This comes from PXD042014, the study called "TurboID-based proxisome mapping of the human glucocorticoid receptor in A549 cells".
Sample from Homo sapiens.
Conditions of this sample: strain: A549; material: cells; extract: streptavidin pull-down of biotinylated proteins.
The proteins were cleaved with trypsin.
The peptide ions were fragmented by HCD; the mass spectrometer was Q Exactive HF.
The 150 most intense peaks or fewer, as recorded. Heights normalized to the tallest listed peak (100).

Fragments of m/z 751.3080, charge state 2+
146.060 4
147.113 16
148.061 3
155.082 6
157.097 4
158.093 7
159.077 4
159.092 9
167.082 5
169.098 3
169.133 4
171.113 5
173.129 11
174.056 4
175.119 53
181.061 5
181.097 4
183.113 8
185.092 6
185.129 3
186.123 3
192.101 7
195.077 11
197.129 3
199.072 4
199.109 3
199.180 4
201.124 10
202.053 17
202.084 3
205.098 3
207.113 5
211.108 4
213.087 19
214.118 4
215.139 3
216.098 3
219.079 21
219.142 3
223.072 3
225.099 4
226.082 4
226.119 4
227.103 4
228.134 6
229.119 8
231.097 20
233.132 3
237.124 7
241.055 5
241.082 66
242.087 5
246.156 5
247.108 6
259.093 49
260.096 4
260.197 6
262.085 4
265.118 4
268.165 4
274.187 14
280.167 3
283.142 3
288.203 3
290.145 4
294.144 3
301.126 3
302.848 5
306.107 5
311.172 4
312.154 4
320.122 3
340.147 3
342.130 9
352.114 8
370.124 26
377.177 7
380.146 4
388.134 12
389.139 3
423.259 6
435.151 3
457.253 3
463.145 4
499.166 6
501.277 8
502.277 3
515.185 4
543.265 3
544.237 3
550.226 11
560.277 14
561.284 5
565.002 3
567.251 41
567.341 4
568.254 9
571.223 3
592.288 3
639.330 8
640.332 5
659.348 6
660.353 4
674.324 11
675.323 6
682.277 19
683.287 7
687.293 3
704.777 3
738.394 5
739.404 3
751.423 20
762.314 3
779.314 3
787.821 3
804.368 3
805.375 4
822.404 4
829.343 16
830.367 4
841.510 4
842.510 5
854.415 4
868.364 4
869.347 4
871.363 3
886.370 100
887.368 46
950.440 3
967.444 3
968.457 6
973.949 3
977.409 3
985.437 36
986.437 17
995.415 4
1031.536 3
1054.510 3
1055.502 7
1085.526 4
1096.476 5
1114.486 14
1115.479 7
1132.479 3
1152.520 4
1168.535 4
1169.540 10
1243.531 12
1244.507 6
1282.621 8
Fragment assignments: 175.119 y1, 290.145 y2, 377.177 y3, 567.251 y4, 682.277 y5, 829.343 y6, 886.370 y7, 985.437 y8, 1114.486 y9, 1243.531 y10, 259.093 b2, 388.134 b3, 158.093 y1-NH3, 550.226 y4-NH3, 868.364 y7-H2O, 869.347 y7-NH3, 1096.476 y9-H2O, 241.082 b2-H2O, 370.124 b3-H2O, 499.166 b4-H2O, 231.097 a2, 157.097 internal VG, 201.124 internal EV-CO, 205.098 internal GF, 211.108 internal EV-H2O, 229.119 internal EV, 306.107 internal DW(+3.99), 320.122 internal GFD, 159.092 imm(W), 242.087 b2-H2O 13C, 260.096 b2 13C, 389.139 b3 13C, 568.254 y4 13C, 683.287 y5 13C, 887.368 y7 13C, 986.437 y8 13C, 1115.479 y9 13C
Assignment: EEEEVGFDW(+3.99)SDR
Certainty: fairly high, 90%
Modifications: oxidation to kynurenine on W9; Chemical formula: C63H88N16O27; Precursor neutral mass: 1500.601 Da; Residues the ladder does not order: none